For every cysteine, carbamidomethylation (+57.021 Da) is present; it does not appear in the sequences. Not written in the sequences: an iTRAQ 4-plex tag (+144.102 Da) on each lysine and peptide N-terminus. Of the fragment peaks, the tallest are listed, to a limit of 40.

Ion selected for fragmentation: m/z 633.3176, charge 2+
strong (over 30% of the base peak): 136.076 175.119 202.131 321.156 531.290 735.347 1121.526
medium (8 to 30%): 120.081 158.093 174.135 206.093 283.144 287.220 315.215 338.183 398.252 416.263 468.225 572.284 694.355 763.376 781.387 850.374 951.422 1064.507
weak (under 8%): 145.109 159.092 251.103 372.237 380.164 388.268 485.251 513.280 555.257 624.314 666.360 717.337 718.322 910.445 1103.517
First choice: GLTDYSFYR (99%)
Elemental formula: C56[13C]3H84N13[15N]O17; Share of listed intensity explained: 85%; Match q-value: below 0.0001; Taxon: Mus musculus
Fragment assignments: 175.119 is y1; 338.183 is y2; 485.251 is y3; 572.284 is y4; 735.347 is y5; 850.374 is y6; 951.422 is y7; 1064.507 is y8; 202.131 is b1; 315.215 is b2; 416.263 is b3; 531.290 is b4; 694.355 is b5; 781.387 is b6; 158.093 is y1-NH3; 321.156 is y2-NH3; 468.225 is y3-NH3; 555.257 is y4-NH3; 717.337 is y5-H2O; 718.322 is y5-NH3; 398.252 is b3-H2O; 513.280 is b4-H2O; 763.376 is b6-H2O; 910.445 is b7-H2O; 174.135 is a1; 287.220 is a2; 388.268 is a3; 666.360 is a5; 624.314 is p-H2O^2; 251.103 is int. YS; 120.081 is immonium F; 136.076 is immonium Y; 145.109 is whole tag

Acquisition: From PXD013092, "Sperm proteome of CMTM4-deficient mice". The sample analysed here came from Mus musculus. Recorded for this sample: material: sperm; itraq mix: Cmtm4 knockout and wild type. Digestion protease: trypsin. Instrument | Q Exactive.